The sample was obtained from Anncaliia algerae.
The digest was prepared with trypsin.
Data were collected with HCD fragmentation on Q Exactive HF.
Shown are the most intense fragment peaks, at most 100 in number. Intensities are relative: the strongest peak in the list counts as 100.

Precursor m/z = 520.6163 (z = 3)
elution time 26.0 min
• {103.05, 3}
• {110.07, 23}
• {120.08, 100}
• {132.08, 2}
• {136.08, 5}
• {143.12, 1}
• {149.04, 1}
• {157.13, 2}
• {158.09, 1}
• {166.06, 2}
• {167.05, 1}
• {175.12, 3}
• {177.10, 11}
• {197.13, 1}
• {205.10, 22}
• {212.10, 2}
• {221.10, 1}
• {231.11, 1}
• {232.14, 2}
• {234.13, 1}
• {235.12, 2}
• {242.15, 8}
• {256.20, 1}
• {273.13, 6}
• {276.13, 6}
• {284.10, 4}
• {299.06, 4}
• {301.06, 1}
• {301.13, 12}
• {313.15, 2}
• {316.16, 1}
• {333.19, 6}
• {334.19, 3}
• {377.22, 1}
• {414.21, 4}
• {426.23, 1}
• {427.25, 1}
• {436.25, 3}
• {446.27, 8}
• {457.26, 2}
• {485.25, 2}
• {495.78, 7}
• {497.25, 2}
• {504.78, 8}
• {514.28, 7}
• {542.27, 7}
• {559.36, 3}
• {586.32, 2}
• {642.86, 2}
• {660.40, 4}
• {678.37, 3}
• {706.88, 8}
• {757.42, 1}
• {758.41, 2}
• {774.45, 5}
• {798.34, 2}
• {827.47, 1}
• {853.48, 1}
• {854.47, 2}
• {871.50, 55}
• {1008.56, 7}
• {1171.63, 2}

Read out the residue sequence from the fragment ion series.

Precursor at m/z 520.6163 and 3+, hence neutral mass 1558.827 Da.

The y ions, taken from the C-terminus, build up from water plus a proton (19.018):
y1 175.12: +156.10 = R
y2 232.14: +57.02 = G
y3 333.19: +101.05 = T
y4 446.27: +113.08 = L/I
y5 559.36: +113.09 = L/I
y6 660.40: +101.04 = T
y7 774.45: +114.05 = N
y8 871.50: +97.05 = P
y9 1008.56: +137.06 = H
y10 1171.63: +163.07 = Y
Difference between MH+ and the last y ion: 388.20 = a gap, left open

b series, reading in from the N-terminus, initial value a proton (1.007):
b2 205.10: +204.09 = tentatively F + G, order unknown
b3 276.13: +71.03 = A

The complement of y 1171.63 lies 113.08 from b 276.13: L/I

Together the steps give {204.09}ALYHPNTLLTGR, with each open stretch written as its mass. I and L are not distinguished.

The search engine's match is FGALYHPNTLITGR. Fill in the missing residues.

204.09 = FG (calculated 204.090)
Whole peptide: calculated 1558.826 Da, measured 1558.827.

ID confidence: 0.99
Explained peaks: Imm-H = 110.07 | Imm-F = 120.08 | Imm-Y = 136.08 | y1-NH3+ = 158.09 | y1+ = 175.12 | a2+ = 177.10 | b2+ = 205.10 | internal-PN = 212.10 | y2+ = 232.14 | internal-HP = 235.12 | internal-GAL = 242.15 | internal-YH-CO = 273.13 | b3+ = 276.13 | internal-YH = 301.13 | internal-PNT = 313.15 | y3-NH3+ = 316.16 | y3+ = 333.19 | internal-LYH = 414.21 | internal-PNTL = 426.23 | y8-H2O++ = 427.25 | y8++ = 436.25 | y4+ = 446.27 | internal-ALYH = 485.25 | y9-H2O++ = 495.78 | y9++ = 504.78 | y5+ = 559.36 | y10++ = 586.32 | y11++ = 642.86 | y6+ = 660.40 | y12++ = 678.37 | y13++ = 706.88 | y7-NH3+ = 757.42 | y7+ = 774.45 | y8-NH3+ = 854.47 | y8+ = 871.50 | y9+ = 1008.56 | y10+ = 1171.63